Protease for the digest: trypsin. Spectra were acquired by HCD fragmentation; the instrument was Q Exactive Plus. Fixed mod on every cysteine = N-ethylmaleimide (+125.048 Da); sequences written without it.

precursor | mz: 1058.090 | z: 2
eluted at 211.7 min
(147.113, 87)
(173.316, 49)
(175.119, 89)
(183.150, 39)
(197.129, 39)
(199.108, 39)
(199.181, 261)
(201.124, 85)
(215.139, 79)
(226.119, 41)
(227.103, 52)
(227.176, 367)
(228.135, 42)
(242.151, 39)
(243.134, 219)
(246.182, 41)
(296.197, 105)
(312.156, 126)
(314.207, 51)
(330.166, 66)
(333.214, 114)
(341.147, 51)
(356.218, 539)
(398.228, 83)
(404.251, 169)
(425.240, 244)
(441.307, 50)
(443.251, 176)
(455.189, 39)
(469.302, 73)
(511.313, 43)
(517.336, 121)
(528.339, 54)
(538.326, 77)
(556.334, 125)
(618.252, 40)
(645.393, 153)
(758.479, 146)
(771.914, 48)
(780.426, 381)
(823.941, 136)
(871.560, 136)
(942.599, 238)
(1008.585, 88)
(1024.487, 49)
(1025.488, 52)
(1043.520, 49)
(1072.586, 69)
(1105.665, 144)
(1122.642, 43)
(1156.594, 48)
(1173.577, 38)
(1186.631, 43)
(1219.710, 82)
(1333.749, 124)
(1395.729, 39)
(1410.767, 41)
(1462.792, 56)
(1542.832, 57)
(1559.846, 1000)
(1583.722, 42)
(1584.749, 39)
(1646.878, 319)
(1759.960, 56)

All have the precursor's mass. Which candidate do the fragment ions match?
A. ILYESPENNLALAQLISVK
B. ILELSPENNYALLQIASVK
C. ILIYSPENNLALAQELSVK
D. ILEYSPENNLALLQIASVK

The peptide is ILELSPENNYALLQIASVK (B). The matched b and y ions number 9 for A, 23 for B, 4 for C and 14 for D.

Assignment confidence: almost certain, 99%
Marked peaks:
ion	m/z
y1	147.113
int. PE-CO	199.108
a2	199.181
int. LS	201.124
int. LE-CO	215.139
int. PE	227.103
b2	227.176
int. LQ	242.151
int. LE	243.134
y2	246.182
int. ELS-H2O	312.156
int. ELS	330.166
y3	333.214
int. PEN	341.147
b3	356.218
y4	404.251
a4	441.307
int. LELS	443.251
int. PENN	455.189
b4	469.302
y5	517.336
a5	528.339
b5-H2O	538.326
b5	556.334
int. PENNY	618.252
y6	645.393
y7	758.479
y14-NH3^2	771.914
y14^2	780.426
y15^2	823.941
y8	871.560
y9	942.599
y10	1105.665
b10	1173.577
y11	1219.710
y12	1333.749
y13	1462.792
y14	1559.846
y15	1646.878
y16	1759.960